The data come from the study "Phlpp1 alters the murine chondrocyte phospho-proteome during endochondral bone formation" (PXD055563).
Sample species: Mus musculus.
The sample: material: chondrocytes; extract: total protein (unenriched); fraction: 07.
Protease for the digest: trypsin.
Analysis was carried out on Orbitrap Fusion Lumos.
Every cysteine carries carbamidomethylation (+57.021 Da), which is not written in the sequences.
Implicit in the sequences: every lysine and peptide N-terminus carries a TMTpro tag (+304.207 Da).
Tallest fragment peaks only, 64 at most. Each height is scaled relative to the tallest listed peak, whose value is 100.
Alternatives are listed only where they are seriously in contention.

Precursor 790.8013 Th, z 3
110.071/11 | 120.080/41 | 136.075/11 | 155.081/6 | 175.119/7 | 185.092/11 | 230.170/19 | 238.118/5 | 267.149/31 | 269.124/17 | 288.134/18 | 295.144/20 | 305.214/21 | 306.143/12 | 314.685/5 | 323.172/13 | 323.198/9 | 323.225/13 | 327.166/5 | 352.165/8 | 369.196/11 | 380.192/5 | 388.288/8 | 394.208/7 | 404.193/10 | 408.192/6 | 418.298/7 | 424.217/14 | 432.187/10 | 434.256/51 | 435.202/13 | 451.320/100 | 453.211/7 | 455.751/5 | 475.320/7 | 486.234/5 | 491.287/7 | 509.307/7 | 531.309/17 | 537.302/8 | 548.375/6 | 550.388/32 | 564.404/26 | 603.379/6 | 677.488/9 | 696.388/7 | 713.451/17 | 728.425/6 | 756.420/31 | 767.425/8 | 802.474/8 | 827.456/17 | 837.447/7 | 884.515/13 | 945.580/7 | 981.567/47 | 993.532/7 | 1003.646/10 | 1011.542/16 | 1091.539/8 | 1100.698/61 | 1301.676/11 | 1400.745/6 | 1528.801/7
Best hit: EPPQATTLQPPTQILK 99%
Modified residues: only the fixed ones
Molecular formula: C95[13C]14H182N22[15N]4O31
Cleavages seen: 9 of 15
Organism: Mus musculus
Stretches of unproven order: P3-Q4, T6-Q9, P11-Q13
Fragment matches: tag ion at 305.214; internal PPQ at 323.172; internal PTQ at 327.166; internal PPQA at 394.208; internal QPPT at 424.217; b1 at 434.256; y1 at 451.320; b2 at 531.309; internal PPTQI at 537.302; y2 at 564.404; y3 at 677.488; a4 at 728.425; b4 at 756.420; b5 at 827.456; y6 at 1003.646; b7-H2O at 1011.542; y7 at 1100.698